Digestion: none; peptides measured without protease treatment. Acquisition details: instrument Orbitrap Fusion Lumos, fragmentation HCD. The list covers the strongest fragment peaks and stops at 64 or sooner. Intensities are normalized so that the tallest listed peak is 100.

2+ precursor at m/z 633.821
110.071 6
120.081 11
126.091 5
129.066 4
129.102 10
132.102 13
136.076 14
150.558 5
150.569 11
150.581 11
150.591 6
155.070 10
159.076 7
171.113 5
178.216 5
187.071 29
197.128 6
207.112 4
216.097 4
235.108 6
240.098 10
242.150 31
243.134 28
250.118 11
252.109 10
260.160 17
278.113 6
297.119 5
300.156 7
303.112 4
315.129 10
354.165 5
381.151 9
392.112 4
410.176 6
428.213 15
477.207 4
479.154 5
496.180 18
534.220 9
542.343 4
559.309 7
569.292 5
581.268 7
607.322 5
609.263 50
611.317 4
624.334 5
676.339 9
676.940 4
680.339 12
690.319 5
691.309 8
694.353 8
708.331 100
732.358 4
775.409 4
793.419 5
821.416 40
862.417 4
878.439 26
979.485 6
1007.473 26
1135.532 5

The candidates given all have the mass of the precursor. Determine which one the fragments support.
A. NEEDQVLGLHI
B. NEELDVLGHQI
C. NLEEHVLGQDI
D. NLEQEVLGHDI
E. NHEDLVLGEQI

E
How many b and y ions does each candidate match? 2 for A, 4 for B, 2 for C, 2 for D and 12 for E.

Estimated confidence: very strong
Peak annotations: 708.331: b6; 609.263: b5; 821.416: b7; 242.150: y2-H2O; 187.071: int GE; 243.134: y2-NH3; 878.439: b8; 1007.473: b9; 496.180: b4; 260.160: y2; 428.213: y4-H2O; 132.102: y1; 680.339: a6; 315.129: int GEQ; 252.109: b2; 381.151: b3; 691.309: b6-NH3; 581.268: a5; 300.156: int LGE; 159.076: int GE-CO; 559.309: y5; 110.071: H immonium; 979.485: a9; 793.419: a7; 479.154: b4-NH3; 690.319: b6-H2O; 1135.532: b10; 171.113: int LG; 297.119: int GEQ-H2O